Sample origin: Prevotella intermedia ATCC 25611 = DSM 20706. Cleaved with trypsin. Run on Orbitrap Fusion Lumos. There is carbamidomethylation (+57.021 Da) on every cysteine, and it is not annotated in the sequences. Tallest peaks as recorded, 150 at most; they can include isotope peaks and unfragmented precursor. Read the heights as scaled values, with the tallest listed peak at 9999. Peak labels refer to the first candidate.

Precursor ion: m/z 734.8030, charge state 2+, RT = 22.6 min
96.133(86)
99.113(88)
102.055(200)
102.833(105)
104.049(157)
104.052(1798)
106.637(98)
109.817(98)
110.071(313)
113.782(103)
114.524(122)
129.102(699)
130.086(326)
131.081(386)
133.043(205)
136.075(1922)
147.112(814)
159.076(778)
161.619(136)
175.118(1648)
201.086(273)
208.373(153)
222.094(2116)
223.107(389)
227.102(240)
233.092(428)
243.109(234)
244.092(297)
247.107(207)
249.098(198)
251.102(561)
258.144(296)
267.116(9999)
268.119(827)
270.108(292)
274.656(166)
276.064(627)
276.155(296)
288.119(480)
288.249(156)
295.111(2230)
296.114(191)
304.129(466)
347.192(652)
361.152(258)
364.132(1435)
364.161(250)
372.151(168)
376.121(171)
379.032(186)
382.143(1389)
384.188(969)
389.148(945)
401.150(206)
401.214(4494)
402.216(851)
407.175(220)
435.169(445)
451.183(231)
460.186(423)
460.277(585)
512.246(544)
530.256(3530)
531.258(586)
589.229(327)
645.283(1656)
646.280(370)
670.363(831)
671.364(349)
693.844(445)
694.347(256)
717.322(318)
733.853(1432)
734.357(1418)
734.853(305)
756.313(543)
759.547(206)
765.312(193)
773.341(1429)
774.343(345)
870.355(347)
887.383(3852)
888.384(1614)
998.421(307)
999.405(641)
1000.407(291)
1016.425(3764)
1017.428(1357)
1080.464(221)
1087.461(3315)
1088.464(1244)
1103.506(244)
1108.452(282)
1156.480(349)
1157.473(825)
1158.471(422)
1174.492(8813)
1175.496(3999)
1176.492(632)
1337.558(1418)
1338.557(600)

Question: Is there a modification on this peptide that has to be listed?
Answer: Nope.

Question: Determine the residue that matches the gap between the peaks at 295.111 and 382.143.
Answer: The gap is 87.032, which matches serine (S), residue mass 87.032.

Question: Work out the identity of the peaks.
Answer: 175.12 -> y(1); 401.21 -> y(3); 530.26 -> y(4); 645.28 -> y(5); 773.34 -> y(6); 887.38 -> y(7); 1016.43 -> y(8); 1087.46 -> y(9); 1174.49 -> y(10); 1337.56 -> y(11); 295.11 -> b(2); 382.14 -> b(3); 384.19 -> y(3)-NH3; 512.25 -> y(4)-H2O; 756.31 -> y(6)-NH3; 870.36 -> y(7)-NH3; 998.42 -> y(8)-H2O; 999.41 -> y(8)-NH3; 1156.48 -> y(10)-H2O; 1157.47 -> y(10)-NH3; 364.13 -> b(3)-H2O; 435.17 -> b(4)-H2O; 267.12 -> a(2); 131.08 -> int. SA-CO; 159.08 -> int. SA; 201.09 -> int. AE; 223.11 -> int. YS-CO; 227.10 -> int. EP; 233.09 -> int. YS-H2O; 243.11 -> int. NQ; 244.09 -> int. EN; 251.10 -> int. YS; 270.11 -> int. SAE-H2O; 288.12 -> int. SAE; 372.15 -> int. ENQ; 451.18 -> int. YSAE; 102.06 -> immonium E; 104.05 -> immonium M; 136.08 -> immonium Y; 268.12 -> a(2) iso1; 296.11 -> b(2) iso1; 402.22 -> y(3) iso1; 531.26 -> y(4) iso1; 774.34 -> y(6) iso1; 888.38 -> y(7) iso1; 1000.41 -> y(8)-NH3 iso1; 1017.43 -> y(8) iso1; 1088.46 -> y(9) iso1; 1158.47 -> y(10)-NH3 iso1; 1175.50 -> y(10) iso1; 1176.49 -> y(10) iso2; 1338.56 -> y(11) iso1

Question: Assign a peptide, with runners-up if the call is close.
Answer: {"MYSAENQDEPER": 0.99}

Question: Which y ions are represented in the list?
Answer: y1, y3, y4, y5, y6, y7, y8, y9, y10 and y11.